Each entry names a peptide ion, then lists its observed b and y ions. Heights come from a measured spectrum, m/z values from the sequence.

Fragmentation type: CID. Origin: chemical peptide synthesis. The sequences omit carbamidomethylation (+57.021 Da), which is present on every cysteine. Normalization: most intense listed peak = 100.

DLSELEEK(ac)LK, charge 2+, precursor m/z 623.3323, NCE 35
229.118	20 b2
260.197	9 y2
316.150	12 b3
401.239	2 y6^2+
430.302	25 y3
445.193	16 b4
465.761	1 y7^2+
509.277	52 y8^2+
550.280	2 b9^2+
558.277	42 b5
559.345	57 y4
565.819	5 y9^2+
687.320	25 b6
688.388	100 y5
801.472	75 y6
816.362	13 b7
930.514	33 y7
986.468	19 b8
1017.546	93 y8
1099.552	60 b9

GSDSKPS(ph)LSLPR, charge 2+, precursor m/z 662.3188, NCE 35
260.088	3 b3
272.172	60 y2
286.637	4 b6^2+
347.120	50 b4
370.137	3 b7^2+
376.689	3 y6^2+
385.256	61 y3
425.215	11 y7^2+
426.679	8 b8^2+
470.195	3 b9^2+
472.288	71 y4
475.215	50 b5
489.263	21 y8^2+
526.737	11 b10^2+
532.779	80 y9^2+
572.267	9 b6
575.263	4 b11^2+
585.372	41 y5
590.292	27 y10^2+
633.808	100 y11^2+
739.266	15 b7
752.370	75 y6
849.423	89 y7
852.350	10 b8
939.382	8 b9
977.518	6 y8
1052.466	20 b10
1064.550	3 y9
1149.519	2 b11
1179.577	3 y10

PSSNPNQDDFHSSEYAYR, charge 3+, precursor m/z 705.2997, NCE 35
272.124	2 b3
338.182	2 y2
351.166	2 y5^2+
386.167	8 b4
409.219	2 y3
438.198	27 y7^2+
483.220	2 b5
506.728	10 y8^2+
572.283	12 y4
580.262	30 y9^2+
597.263	5 b6
620.255	14 b11^2+
637.775	13 y10^2+
663.771	4 b12^2+
695.289	6 y11^2+
725.321	2 b7
759.318	2 y12^2+
771.808	3 b14^2+
788.357	14 y6
816.340	7 y13^2+
840.348	7 b8
853.340	2 b15^2+
864.866	100 y14^2+
875.389	29 y7
888.858	2 b16^2+
921.888	12 y15^2+
955.375	24 b9
965.404	44 y16^2+
970.390	2 b17^2+
1008.920	24 y17^2+
1012.448	4 y8
1102.444	4 b10
1159.517	3 y9
1274.544	1 y10

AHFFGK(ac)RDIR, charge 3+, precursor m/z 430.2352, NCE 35
175.119	1 y1
209.103	25 b2
288.203	56 y2
356.172	7 b3
393.733	2 y6^2+
467.267	13 y7^2+
501.251	47 b8^2+
503.240	1 b4
540.801	100 y8^2+
557.793	1 b9^2+
609.331	2 y9^2+

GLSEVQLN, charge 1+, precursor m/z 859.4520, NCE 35
374.203	9 y3
387.187	1 b4
473.272	4 y4
486.256	9 b5
602.314	1 y5
614.314	21 b6
689.346	6 y6
727.398	100 b7

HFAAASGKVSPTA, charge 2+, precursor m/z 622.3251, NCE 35
191.103	1 y2
285.135	50 b2
288.155	12 y3
321.653	1 b7^2+
330.190	1 y7^2+
356.172	10 b3
375.187	7 y4
385.701	4 b8^2+
427.209	14 b4
435.235	2 b9^2+
474.256	3 y5
478.751	4 b10^2+
480.261	7 y11^2+
498.246	19 b5
527.277	9 b11^2+
553.796	5 y12^2+
577.801	23 b12^2+
585.278	22 b6
602.351	24 y6
642.299	3 b7
659.372	15 y7
746.404	27 y8
770.394	7 b8
817.441	21 y9
869.463	9 b9
888.479	27 y10
956.495	28 b10
959.516	100 y11
1106.584	14 y12

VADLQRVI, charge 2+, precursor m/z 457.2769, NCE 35
132.102	3 y1
171.113	30 b2
231.170	7 y2
286.140	32 b3
342.195	29 b6^2+
372.224	12 y6^2+
387.271	36 y3
391.730	100 b7^2+
399.224	28 b4
407.743	5 y7^2+
515.330	69 y4
527.282	14 b5
628.414	27 y5
683.383	20 b6
743.441	100 y6
782.452	35 b7
814.478	15 y7

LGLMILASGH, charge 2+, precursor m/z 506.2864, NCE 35
156.077	3 y1
171.113	3 b2
213.098	6 y2
284.197	15 b3
300.130	18 y3
364.692	2 y7^2+
371.167	40 y4
415.237	24 b4
421.234	17 y8^2+
449.744	11 y9^2+
484.251	100 y5
528.321	34 b5
597.336	51 y6
641.405	31 b6
712.443	18 b7
728.376	35 y7
799.475	5 b8
841.460	8 y8
898.482	9 y9

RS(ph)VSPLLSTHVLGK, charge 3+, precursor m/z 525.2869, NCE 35
204.134	14 y2
208.647	2 y4^2+
255.607	5 b4^2+
277.176	9 y5^2+
304.134	16 b5^2+
317.218	19 y3
324.107	3 b2
327.700	14 y6^2+
360.676	5 b6^2+
371.216	35 y7^2+
416.287	15 y4
417.218	19 b7^2+
423.175	2 b3
427.758	42 y8^2+
460.734	6 b8^2+
510.207	25 b4
511.258	7 b9^2+
532.827	5 y10^2+
553.346	29 y5
576.343	3 y11^2+
579.787	28 b10^2+
607.260	8 b5
625.877	9 y12^2+
629.321	39 b11^2+
654.393	29 y6
685.863	20 b12^2+
709.376	4 y13^2+
714.374	19 b13^2+
720.344	91 b6
741.425	100 y7
833.428	14 b7
854.509	40 y8
920.460	1 b8
967.594	3 y9

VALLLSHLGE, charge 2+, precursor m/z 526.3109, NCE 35
171.113	12 b2
205.082	14 y2
284.197	35 b3
318.166	15 y3
367.732	1 b7^2+
397.281	36 b4
424.274	1 b8^2+
441.258	36 y8^2+
452.784	13 b9^2+
455.225	27 y4
476.777	2 y9^2+
510.365	45 b5
542.257	76 y5
597.397	9 b6
655.341	100 y6
734.456	27 b7
768.425	52 y7
847.540	39 b8
881.509	49 y8
904.561	42 b9
952.546	5 y9

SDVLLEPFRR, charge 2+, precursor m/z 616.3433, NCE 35
302.135	4 b3
409.238	1 y6^2+
415.219	3 b4
465.780	2 y7^2+
515.314	100 y8^2+
528.303	2 b5
575.341	12 y4
657.345	2 b6
704.384	2 y5
817.468	1 y6
1057.568	5 b9

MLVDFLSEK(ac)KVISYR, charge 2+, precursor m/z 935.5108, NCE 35
338.182	4 y2
344.200	2 b3
425.214	28 y3
459.227	5 b4
538.298	31 y4
576.325	5 y9^2+
606.296	6 b5
632.867	5 y10^2+
637.367	33 y5
706.401	36 y11^2+
719.380	5 b6
763.914	24 y12^2+
765.462	29 y6
766.923	1 b13^2+
806.412	3 b7
813.448	36 y13^2+
869.991	8 y14^2+
1064.610	25 y8
1105.560	10 b9
1151.642	100 y9
1233.655	5 b10
1264.726	39 y10
1332.723	26 b11
1411.794	13 y11
1445.807	28 b12
1526.821	16 y12
1532.839	3 b13
1625.890	6 y13
1695.903	3 b14

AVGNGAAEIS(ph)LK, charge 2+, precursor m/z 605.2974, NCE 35
171.113	3 b2
228.134	8 b3
260.197	27 y2
342.177	17 b4
370.683	6 y6^2+
399.199	19 b5
406.202	6 y7^2+
427.195	92 y3
434.712	8 y8^2+
470.236	22 b6
491.734	8 y9^2+
520.245	99 y10^2+
540.279	54 y4
541.273	33 b7
569.779	45 y11^2+
669.322	25 y5
670.315	23 b8
740.359	100 y6
783.400	34 b9
811.396	27 y7
868.418	58 y8
950.398	20 b10
982.461	27 y9
1039.482	99 y10
1063.482	22 b11